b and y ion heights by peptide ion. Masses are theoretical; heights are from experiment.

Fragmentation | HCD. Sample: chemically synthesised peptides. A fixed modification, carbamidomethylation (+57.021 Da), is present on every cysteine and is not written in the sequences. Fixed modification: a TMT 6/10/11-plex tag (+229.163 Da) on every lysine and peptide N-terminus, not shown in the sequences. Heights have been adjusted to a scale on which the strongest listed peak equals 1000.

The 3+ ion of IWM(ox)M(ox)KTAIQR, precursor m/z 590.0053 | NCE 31
peak 175.119 1000 [y_1]
peak 303.178 78 [y_2]
peak 343.254 584 [b_1]
peak 416.262 39 [y_3]
peak 473.306 195 [y_6^2]
peak 487.299 260 [y_4]
peak 529.334 221 [b_2]
peak 588.346 299 [y_5]
peak 590.835 935 [b_5^2]
peak 676.369 78 [b_3]
peak 676.877 351 [b_7^2]
peak 713.381 312 [y_9^2]
peak 797.448 468 [b_9^2]

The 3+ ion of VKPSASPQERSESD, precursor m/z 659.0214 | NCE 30
peak 221.077 130 [y_2]
peak 329.239 250 [b_1]
peak 343.752 1000 [b_2^2]
peak 435.794 240 [b_4^2]
peak 471.313 410 [b_5^2]
peak 474.207 130 [y_8^2]
peak 514.829 860 [b_6^2]
peak 593.253 230 [y_5]
peak 627.385 270 [b_8^2]
peak 686.497 90 [b_2]
peak 691.906 420 [b_9^2]
peak 722.295 50 [y_6]
peak 823.913 540 [y_13^2]
peak 877.994 80 [b_12^2]
peak 947.406 330 [y_8]
peak 1034.438 110 [y_9]
peak 1105.476 80 [y_10]
peak 1192.508 60 [y_11]
peak 1289.560 290 [y_12]

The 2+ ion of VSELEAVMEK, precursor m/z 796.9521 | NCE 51
peak 329.239 650 [b_1]
peak 376.276 240 [y_1]
peak 416.271 470 [b_2]
peak 505.318 70 [y_2]
peak 545.313 1000 [b_3]
peak 636.359 70 [y_3]
peak 658.397 340 [b_4]
peak 735.427 20 [y_4]
peak 787.440 470 [b_5]
peak 806.464 20 [y_5]
peak 858.477 120 [b_6]